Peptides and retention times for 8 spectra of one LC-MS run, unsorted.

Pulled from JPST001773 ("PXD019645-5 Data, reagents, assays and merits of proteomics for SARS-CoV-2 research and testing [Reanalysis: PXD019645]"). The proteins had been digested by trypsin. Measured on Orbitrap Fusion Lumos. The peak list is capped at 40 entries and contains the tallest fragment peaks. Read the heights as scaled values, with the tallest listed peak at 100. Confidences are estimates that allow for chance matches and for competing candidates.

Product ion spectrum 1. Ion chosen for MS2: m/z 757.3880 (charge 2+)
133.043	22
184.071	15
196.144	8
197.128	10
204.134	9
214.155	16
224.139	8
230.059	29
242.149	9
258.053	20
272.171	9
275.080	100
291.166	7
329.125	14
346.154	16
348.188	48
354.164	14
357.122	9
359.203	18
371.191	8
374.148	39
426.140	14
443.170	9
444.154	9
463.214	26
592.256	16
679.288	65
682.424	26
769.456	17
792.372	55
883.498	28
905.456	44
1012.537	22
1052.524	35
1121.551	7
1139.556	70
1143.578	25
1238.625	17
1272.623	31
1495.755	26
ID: QLEMENSPLLSPR
Conf.: confident, 99%
Matched peaks: 272.171 is y2, 359.203 is y3, 682.424 is y6, 769.456 is y7, 883.498 is y8, 1012.537 is y9, 1143.578 is y10, 1272.623 is y11, 242.149 is b2, 371.191 is b3, 224.139 is b2-H2O, 354.164 is b3-NH3, 214.155 is a2
Elution time: 11.0 minutes

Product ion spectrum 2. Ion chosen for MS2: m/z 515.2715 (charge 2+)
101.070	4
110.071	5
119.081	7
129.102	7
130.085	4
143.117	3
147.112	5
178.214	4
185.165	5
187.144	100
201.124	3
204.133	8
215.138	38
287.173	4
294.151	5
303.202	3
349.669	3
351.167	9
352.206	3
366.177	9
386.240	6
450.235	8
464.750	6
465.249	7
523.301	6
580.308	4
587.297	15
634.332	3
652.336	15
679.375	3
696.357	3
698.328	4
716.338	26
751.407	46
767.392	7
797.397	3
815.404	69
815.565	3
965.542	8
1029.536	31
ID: TLVEHVGM[Oxidation]K
Conf.: confident, 99%
Matched peaks: 147.112 is y1, 294.151 is y2, 351.167 is y3, 450.235 is y4, 587.297 is y5, 716.338 is y6, 815.404 is y7, 464.750 is y8^2, 215.138 is b2, 580.308 is b5, 679.375 is b6, 129.102 is y1-H2O, 130.085 is y1-NH3, 287.173 is y3-CH4SO, 386.240 is y4-CH4SO, 523.301 is y5-CH4SO, 652.336 is y6-CH4SO, 698.328 is y6-H2O, 349.669 is y6-H2O^2, 751.407 is y7-CH4SO, 797.397 is y7-H2O, 187.144 is a2, 1029.536 is precursor, 366.177 is int VEH, 110.071 is Imm-H
Elution time: 3.6 minutes

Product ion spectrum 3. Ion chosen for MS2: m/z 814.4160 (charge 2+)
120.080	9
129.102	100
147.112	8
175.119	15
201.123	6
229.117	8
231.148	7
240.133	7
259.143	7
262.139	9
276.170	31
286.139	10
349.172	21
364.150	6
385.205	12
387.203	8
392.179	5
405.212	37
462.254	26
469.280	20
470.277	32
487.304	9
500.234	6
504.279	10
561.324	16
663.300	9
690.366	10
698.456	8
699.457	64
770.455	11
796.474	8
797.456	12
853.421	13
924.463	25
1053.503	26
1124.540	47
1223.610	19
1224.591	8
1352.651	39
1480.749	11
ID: FKEVAEAYEVLSDK
Conf.: confident, 99%
Matched peaks: 147.112 is y1, 262.139 is y2, 349.172 is y3, 462.254 is y4, 561.324 is y5, 690.366 is y6, 853.421 is y7, 924.463 is y8, 1053.503 is y9, 1124.540 is y10, 1223.610 is y11, 1352.651 is y12, 1480.749 is y13, 276.170 is b2, 405.212 is b3, 504.279 is b4, 129.102 is y1-H2O, 259.143 is b2-NH3, 387.203 is b3-H2O, 201.123 is int LS, 229.117 is int EV, 364.150 is int EAY, 392.179 is int YEV, 120.080 is Imm-F
Elution time: 10.0 minutes

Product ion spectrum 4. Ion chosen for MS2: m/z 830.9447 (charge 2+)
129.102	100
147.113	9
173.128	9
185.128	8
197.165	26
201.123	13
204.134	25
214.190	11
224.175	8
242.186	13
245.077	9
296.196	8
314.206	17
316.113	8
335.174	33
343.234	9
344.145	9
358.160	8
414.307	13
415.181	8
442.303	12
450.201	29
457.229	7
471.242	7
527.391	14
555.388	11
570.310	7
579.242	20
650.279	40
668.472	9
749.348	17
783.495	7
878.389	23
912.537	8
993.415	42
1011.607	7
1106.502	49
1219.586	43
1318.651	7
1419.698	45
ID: KITVLLDEVAEDMGK
Conf.: confident, 99%
Matched peaks: 147.113 is y1, 204.134 is y2, 335.174 is y3, 450.201 is y4, 579.242 is y5, 650.279 is y6, 749.348 is y7, 878.389 is y8, 993.415 is y9, 1106.502 is y10, 1219.586 is y11, 1318.651 is y12, 1419.698 is y13, 242.186 is b2, 343.234 is b3, 442.303 is b4, 555.388 is b5, 668.472 is b6, 783.495 is b7, 912.537 is b8, 1011.607 is b9, 129.102 is y1-H2O, 224.175 is b2-H2O, 214.190 is a2, 414.307 is a4, 527.391 is a5, 173.128 is int TV-CO, 201.123 is int TV, 245.077 is int DE, 296.196 is int ITV-H2O, 314.206 is int ITV, 316.113 is int AED, 344.145 is int DEV, 358.160 is int LDE, 415.181 is int DEVA, 457.229 is int LDEV, 471.242 is int LLDE
Elution time: 12.7 minutes

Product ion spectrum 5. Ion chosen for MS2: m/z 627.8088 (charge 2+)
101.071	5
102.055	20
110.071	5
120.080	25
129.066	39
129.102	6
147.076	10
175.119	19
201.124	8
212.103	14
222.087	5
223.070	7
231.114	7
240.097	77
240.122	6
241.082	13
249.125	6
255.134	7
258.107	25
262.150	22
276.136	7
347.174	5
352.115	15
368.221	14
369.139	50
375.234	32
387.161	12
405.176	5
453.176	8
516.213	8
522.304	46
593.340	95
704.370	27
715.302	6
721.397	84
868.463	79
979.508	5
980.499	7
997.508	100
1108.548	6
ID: EQEFQAFLSR
Conf.: confident, 99%
Matched peaks: 175.119 is y1, 262.150 is y2, 375.234 is y3, 522.304 is y4, 593.340 is y5, 721.397 is y6, 868.463 is y7, 997.508 is y8, 258.107 is b2, 704.370 is y6-NH3, 979.508 is y8-H2O, 1108.548 is y9-NH3, 240.097 is b2-H2O, 241.082 is b2-NH3, 369.139 is b3-H2O, 516.213 is b4-H2O, 715.302 is b6-H2O, 102.055 is a1, 201.124 is int LS, 405.176 is int QEF, 101.071 is Imm-Q, 120.080 is Imm-F
Elution time: 11.1 minutes

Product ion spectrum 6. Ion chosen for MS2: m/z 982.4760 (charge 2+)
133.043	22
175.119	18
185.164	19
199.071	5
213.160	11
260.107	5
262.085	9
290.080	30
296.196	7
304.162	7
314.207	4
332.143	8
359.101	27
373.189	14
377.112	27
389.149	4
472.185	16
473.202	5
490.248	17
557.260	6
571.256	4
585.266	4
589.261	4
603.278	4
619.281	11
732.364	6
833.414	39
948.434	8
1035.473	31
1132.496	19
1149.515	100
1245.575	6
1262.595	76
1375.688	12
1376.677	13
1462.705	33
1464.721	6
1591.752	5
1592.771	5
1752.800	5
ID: LVC[Carbamidomethyl]ESLINSDTLEWER
Conf.: confident, 99%
Matched peaks: 175.119 is y1, 304.162 is y2, 619.281 is y4, 732.364 is y5, 833.414 is y6, 948.434 is y7, 1035.473 is y8, 1149.515 is y9, 1262.595 is y10, 1375.688 is y11, 1462.705 is y12, 1591.752 is y13, 213.160 is b2, 373.189 is b3, 589.261 is b5, 1132.496 is y9-NH3, 1245.575 is y10-NH3, 571.256 is b5-H2O, 185.164 is a2, 260.107 is int VC[Carbamidomethyl], 262.085 is int C[Carbamidomethyl]E-CO, 290.080 is int C[Carbamidomethyl]E, 296.196 is int SLI-H2O, 314.207 is int SLI, 359.101 is int C[Carbamidomethyl]ES-H2O, 377.112 is int C[Carbamidomethyl]ES, 389.149 is int VC[Carbamidomethyl]E, 133.043 is Imm-C(cam)
Elution time: 13.3 minutes

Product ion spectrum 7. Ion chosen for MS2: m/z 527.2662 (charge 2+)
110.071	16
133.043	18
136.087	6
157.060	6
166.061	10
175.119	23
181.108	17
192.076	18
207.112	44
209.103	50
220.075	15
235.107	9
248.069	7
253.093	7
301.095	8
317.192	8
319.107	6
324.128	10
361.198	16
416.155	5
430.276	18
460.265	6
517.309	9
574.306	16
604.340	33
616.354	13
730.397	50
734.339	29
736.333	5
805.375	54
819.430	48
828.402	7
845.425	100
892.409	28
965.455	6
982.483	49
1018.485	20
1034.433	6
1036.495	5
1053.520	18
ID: AHDNWLAAR
Conf.: confident, 99%
Matched peaks: 175.119 is y1, 317.192 is y3, 430.276 is y4, 616.354 is y5, 730.397 is y6, 845.425 is y7, 982.483 is y8, 209.103 is b2, 324.128 is b3, 828.402 is y7-NH3, 965.455 is y8-NH3, 181.108 is a2, 1053.520 is precursor, 253.093 is int HD, 416.155 is int DNW, 110.071 is Imm-H
Elution time: 5.6 minutes

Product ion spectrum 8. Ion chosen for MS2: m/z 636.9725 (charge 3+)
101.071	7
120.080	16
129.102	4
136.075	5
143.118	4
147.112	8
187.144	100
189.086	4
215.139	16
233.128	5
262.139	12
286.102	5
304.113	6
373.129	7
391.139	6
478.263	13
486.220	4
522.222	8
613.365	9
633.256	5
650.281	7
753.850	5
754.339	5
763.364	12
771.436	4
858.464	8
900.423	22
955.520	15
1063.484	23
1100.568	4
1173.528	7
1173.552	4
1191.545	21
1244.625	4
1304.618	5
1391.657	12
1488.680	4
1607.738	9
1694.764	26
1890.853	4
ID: TLSTDSIQYHLQMEDK
Conf.: confident, 99%
Matched peaks: 147.112 is y1, 262.139 is y2, 522.222 is y4, 650.281 is y5, 763.364 is y6, 900.423 is y7, 1063.484 is y8, 1191.545 is y9, 1304.618 is y10, 1391.657 is y11, 753.850 is y12^2, 1607.738 is y13, 1694.764 is y14, 215.139 is b2, 129.102 is y1-H2O, 633.256 is y5-NH3, 1173.528 is y9-H2O, 1488.680 is y12-H2O, 187.144 is a2, 189.086 is int ST, 286.102 is int STD-H2O, 304.113 is int STD, 101.071 is Imm-Q, 136.075 is Imm-Y
Elution time: 9.5 minutes